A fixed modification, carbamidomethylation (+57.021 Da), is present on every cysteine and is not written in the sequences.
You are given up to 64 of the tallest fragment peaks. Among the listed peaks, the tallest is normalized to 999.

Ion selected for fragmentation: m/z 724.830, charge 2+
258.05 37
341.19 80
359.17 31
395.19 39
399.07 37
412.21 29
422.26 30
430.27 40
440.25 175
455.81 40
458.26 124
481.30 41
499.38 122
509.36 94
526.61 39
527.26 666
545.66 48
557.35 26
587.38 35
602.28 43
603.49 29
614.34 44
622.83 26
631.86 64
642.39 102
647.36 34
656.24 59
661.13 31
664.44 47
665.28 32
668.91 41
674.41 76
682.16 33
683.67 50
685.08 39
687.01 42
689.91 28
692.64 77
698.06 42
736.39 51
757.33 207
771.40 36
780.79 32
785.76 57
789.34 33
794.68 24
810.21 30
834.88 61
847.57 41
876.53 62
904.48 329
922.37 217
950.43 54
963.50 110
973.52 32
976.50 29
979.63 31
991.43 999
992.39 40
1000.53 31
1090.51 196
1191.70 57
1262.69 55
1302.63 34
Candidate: GEATVSFDDPPS[Formyl]AK 0.85
PTMs: formylation on S12
Formula: C62H93N15O25
Calculated monoisotopic mass: 1447.6467 Da
Bonds covered: 9 of 13
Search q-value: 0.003
Neutral mass: 1447.645 Da
Order taken from the database: G1-E2, P10-A13
Fragment ions:
642.39	y6
757.33	y7
904.48	y8
991.43	y9
1090.51	y10
1191.70	y11
1262.69	y12
631.86	y12^2
258.05	b3
359.17	b4
458.26	b5
922.37	b9
1302.63	b13
412.21	y4-18
509.36	y5-18
973.52	y9-18
341.19	b4-18
440.25	b5-18
674.41	b7-18
789.34	b8-18
527.26	y5 or b6-18
992.39	y9 13C

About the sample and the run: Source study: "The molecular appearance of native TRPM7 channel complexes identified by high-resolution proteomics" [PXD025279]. Cleaved with trypsin. Mass spectrometer used: LTQ Orbitrap Elite. The fragment scans are low resolution (about ±0.5 m/z).